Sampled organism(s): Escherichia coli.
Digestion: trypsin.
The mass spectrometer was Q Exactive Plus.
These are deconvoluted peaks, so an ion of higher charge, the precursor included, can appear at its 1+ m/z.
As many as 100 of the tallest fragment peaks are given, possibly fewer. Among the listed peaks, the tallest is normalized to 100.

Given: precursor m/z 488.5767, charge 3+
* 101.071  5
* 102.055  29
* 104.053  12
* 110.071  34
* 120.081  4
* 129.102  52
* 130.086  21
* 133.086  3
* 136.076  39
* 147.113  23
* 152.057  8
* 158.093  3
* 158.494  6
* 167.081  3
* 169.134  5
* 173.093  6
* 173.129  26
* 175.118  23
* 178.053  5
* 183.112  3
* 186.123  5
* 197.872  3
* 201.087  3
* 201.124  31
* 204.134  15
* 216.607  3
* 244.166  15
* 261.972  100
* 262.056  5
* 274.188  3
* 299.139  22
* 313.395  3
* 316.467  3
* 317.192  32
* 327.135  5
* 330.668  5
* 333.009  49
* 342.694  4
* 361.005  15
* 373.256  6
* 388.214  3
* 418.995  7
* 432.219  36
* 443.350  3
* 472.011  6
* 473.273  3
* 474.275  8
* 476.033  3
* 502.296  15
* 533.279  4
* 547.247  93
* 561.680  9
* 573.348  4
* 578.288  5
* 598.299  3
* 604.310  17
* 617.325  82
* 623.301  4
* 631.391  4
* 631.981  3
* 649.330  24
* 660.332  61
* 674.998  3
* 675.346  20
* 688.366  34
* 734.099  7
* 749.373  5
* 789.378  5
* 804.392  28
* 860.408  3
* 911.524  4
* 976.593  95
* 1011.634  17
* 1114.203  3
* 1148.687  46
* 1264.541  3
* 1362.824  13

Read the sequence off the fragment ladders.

With a charge of 3+, the precursor at m/z 488.5767 amounts to 1462.708 Da as a neutral molecule.

y series read C-terminus first; origin at water plus a proton (19.018):
y1 175.118: +156.100 = R
y3 317.192: +142.074 = possibly A + A
y4 432.219: +115.027 = D
y5 547.247: +115.028 = D
y6 660.332: +113.085 = L/I
y7 789.378: +129.046 = E
y8 860.408: +71.030 = A
Remainder from the last y ion to MH+: 603.31 = a gap, left open

b ions: N-terminus first, starting mass one proton (1.007):
b? 473.273: +472.266 = a gap, left open
b? 604.310: +131.037 = M
b? 675.346: +71.036 = A
b? 804.392: +129.046 = E

Sequence with mass gaps: [472.266]MAELDD[142.074]R. L stands for leucine or isoleucine, which have the same mass.

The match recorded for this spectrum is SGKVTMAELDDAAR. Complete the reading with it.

472.266: SGKVT, 472.265 by calculation
142.074: AA, 142.074 by calculation
The whole peptide comes to 1462.709 Da, against 1462.708 measured.

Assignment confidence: near certain
Peak labels: 547.247 is y5, 660.332 is y6, 432.219 is y4, 317.192 is y3, 102.055 is E immonium, 804.392 is b8, 175.118 is y1, 675.346 is b7, 604.310 is b6, 104.053 is M immonium, 789.378 is y7, 330.668 is y6²⁺, 860.408 is y8, 158.093 is y1-NH3, 473.273 is b5